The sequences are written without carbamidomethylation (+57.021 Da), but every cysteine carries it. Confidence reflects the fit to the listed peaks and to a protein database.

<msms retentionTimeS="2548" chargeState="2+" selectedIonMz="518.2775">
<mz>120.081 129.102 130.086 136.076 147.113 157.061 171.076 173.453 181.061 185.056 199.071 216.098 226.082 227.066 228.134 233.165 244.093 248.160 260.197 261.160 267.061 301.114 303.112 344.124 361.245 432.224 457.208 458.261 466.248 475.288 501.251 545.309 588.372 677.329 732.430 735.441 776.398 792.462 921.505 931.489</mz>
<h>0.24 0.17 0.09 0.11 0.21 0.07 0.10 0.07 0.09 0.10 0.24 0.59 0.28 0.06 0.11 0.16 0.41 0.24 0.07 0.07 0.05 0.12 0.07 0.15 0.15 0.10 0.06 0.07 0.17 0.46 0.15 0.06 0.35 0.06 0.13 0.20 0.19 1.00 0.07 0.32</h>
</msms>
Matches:
  NEGFINLTK (99%)
Chemical formula: C46H74N12O15 | Theoretical neutral mass: 1034.5397 Da | Explained intensity: 70% | Bonds covered: 8 of 8 | Protein's organism: Sulfurospirillum multivorans | Precursor neutral mass: 1034.540 Da
Fragment annotation: 120.081 [immonium F] | 129.102 [y1-H2O] | 130.086 [y1-NH3] | 147.113 [y1] | 216.098 [a2] | 226.082 [b2-H2O] | 227.066 [b2-NH3] | 228.134 [int(IN)] | 233.165 [int(FI-CO)] | 244.093 [b2] | 248.160 [y2] | 261.160 [int(FI)] | 301.114 [b3] | 361.245 [y3] | 432.224 [int(GFIN)] | 458.261 [y4-NH3] | 475.288 [y4] | 588.372 [y5] | 735.441 [y6] | 792.462 [y7] | 921.505 [y8]

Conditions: Species in the dataset: Sulfurospirillum multivorans and Sulfurospirillum cavolei NBRC 109482. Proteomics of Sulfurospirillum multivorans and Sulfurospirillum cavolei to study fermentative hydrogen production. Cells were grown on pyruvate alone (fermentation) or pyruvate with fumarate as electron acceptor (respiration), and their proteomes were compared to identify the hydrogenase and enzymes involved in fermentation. Sample conditions: material: cells; extract: crude extract, short SDS gel cleanup. The protein sample was treated with trypsin for digestion. How were the spectra acquired? On Orbitrap Fusion, using HCD.